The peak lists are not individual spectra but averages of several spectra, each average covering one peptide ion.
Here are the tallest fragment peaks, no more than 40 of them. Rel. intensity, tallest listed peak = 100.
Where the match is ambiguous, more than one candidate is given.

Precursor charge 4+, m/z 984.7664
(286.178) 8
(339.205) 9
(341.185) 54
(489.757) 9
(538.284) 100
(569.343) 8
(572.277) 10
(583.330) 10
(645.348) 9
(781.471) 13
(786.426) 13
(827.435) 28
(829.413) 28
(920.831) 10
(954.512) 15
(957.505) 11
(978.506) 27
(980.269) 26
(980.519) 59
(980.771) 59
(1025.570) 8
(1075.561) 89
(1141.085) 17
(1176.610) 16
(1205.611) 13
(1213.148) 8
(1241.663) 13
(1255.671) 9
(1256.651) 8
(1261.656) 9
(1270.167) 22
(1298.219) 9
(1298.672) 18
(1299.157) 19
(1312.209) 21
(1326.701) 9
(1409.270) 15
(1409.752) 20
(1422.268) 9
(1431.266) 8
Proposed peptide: DESIRLDKPVMLGGPLAEDRGFILHTPPSNFASSIR
Reliability: 0.90
Elemental formula: C174H279N49O53S
Cleavages seen: 11 of 35
Protein: UPF0301 protein YqgE (yqgE, P0A8W5)
Position in protein: 63-98
Ion assignments:
339.205  int GPLA
341.185  int DKP
489.757  y9++
538.284  y10++
829.413  b7+
920.831  b25+++
954.512  b26+++
957.505  b8+
978.506  y9+
980.269  precursor-H2O++++
980.519  precursor-NH3++++
980.771  precursor-NH3++++ M+1
1075.561  y10+
1176.610  y11+
1213.148  y22++
1241.663  y23++
1255.671  b23++
1261.656  y24-NH3++
1270.167  y24++
1312.209  b24++
1326.701  y25++
1422.268  b26-H2O++
1431.266  b26++

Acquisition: Derived from Escherichia coli. The method of fragmentation was HCD.